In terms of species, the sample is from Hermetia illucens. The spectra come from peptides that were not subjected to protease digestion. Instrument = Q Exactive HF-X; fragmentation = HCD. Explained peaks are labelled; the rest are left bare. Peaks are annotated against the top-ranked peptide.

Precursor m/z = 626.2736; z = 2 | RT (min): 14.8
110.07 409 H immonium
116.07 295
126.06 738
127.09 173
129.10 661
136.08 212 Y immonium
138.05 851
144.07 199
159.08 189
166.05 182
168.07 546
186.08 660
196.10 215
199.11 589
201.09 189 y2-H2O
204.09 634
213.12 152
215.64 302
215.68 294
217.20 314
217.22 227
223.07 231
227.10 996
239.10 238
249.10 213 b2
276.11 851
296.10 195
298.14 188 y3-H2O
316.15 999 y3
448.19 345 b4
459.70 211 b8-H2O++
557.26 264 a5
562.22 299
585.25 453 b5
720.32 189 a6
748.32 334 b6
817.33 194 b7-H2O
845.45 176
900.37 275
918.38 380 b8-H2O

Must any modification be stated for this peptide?
Yep: cyclisation to pyroglutamate on the N-terminus.

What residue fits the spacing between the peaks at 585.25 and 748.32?
The peaks are 163.07 apart, matching tyrosine (Y) with residue mass 163.06.

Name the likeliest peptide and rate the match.
[Gln->pyro-Glu]-QHAQHYSTPEA
P(correct): 0.99

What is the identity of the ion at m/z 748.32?
Assignment for m/z 748.32: b6, i.e. the first 6 residues (QHAQHY), charge 1+.

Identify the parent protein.
Pupal cuticle protein (HERILL_LOCUS12885, A0A7R8V080), residues 19 to 29.

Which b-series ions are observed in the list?
b2, b4, b5 and b6.